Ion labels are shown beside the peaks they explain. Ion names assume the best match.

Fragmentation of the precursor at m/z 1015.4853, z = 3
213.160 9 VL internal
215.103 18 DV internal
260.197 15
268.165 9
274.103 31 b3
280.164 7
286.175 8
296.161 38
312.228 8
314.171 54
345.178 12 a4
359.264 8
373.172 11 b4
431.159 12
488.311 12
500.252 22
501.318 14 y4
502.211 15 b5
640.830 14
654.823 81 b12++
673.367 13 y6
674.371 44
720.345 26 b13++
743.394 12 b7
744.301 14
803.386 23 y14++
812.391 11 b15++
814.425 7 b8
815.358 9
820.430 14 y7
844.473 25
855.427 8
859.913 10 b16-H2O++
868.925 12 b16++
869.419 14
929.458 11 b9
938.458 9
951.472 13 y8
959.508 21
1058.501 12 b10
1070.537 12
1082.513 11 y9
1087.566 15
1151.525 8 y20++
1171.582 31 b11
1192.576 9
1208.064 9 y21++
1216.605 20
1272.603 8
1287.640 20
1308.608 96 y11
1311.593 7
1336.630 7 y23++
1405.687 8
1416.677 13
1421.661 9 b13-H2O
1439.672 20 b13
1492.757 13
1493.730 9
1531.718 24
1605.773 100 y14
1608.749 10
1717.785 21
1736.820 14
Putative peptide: SADVEKLADELHMPSLPEMMFGDNVLR (high)
Molecular formula: C131H210N34O43S3
Mass error: -3.7 ppm
Explained intensity: 54%
Bond coverage: 18 of 26
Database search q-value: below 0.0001
From protein: TIP41-like protein (TIPRL, O75663)
Residues: 30-56
Organism: Homo sapiens

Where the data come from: The sample is from Homo sapiens. Recorded for this sample: strain: HEK293; material: cell lysate; extract: GFP-Trap affinity pull-down. Enzyme: trypsin. Fragmentation: HCD; instrument: Q Exactive HF-X.